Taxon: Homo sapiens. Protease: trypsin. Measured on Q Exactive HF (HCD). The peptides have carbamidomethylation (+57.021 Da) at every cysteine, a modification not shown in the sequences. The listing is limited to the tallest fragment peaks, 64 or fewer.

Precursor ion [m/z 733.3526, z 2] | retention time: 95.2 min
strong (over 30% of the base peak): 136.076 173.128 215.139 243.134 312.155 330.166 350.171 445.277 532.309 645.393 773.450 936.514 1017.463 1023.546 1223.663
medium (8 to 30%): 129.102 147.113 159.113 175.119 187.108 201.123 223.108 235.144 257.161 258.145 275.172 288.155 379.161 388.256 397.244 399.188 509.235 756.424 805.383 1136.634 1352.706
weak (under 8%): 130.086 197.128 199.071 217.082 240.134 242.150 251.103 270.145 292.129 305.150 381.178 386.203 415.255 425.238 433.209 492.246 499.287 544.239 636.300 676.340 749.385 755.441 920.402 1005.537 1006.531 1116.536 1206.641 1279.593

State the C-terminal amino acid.
Arginine, written R.

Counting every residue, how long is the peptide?
12 residues.

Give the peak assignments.
136.076 -> Imm-Y | 159.113 -> a2+ | 175.119 -> y1+ | 187.108 -> b2+ | 312.155 -> int VPD | 350.171 -> b3+ | 509.235 -> y8++ | 544.239 -> int EWEV | 676.340 -> y5+ | 805.383 -> y6+ | 920.402 -> y7+ | 1017.463 -> y8+ | 1116.536 -> y9+ | 1279.593 -> y10+

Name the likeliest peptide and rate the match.
SVYVPDEWEVSR
Confidence in the match: 99%

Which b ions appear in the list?
b2 and b3.